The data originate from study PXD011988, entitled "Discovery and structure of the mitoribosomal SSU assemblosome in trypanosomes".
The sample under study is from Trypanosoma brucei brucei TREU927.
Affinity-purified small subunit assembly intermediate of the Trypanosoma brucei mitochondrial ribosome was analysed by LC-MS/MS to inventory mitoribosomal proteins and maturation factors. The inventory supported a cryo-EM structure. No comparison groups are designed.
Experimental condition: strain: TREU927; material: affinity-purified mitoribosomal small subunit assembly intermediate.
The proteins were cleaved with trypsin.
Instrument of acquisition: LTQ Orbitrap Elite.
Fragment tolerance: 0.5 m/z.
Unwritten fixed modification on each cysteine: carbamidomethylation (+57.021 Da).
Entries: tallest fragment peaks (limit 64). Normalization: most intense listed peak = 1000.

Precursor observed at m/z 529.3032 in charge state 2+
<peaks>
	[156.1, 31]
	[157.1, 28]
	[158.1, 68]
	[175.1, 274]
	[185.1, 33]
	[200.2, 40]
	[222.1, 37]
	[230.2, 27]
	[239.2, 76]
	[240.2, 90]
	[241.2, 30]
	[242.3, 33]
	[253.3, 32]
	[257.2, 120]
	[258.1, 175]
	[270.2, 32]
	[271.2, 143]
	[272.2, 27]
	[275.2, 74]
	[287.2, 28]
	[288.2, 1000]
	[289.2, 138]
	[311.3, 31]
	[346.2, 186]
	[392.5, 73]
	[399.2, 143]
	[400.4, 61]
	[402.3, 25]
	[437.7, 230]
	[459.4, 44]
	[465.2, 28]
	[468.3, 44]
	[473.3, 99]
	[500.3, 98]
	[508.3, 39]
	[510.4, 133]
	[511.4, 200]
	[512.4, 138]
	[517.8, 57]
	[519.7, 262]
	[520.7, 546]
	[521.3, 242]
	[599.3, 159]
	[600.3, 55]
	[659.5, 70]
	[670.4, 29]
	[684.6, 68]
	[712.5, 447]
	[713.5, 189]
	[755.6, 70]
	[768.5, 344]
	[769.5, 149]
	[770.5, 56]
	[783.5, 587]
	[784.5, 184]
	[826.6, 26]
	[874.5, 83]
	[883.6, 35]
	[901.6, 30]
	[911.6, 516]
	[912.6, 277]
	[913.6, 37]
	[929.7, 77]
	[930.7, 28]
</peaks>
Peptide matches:
1. RLEEALAQK 0.99
Mods: none | Theoretical neutral mass: 1056.5928 Da | Error: -0.9 ppm | Matched intensity: 48% | Protein: C2 domain-containing protein (Tb04.29M18.770, Q583I5) | Residues: 636-644 | Stretches of unproven order: E4-A5
Annotated peaks:
230.2	y4^2+
242.3	a2
253.3	b2-17
257.2	y2-18
258.1	y2-17
270.2	b2
275.2	y2
346.2	y3
399.2	b3
459.4	y4
500.3	a4
510.4	b4-18
520.7	precursor-18^2+
599.3	b5
600.3	b5 isotope
659.5	y6
712.5	b6
713.5	b6 isotope
783.5	b7
784.5	b7 isotope
901.6	y8
911.6	b8
912.6	b8 isotope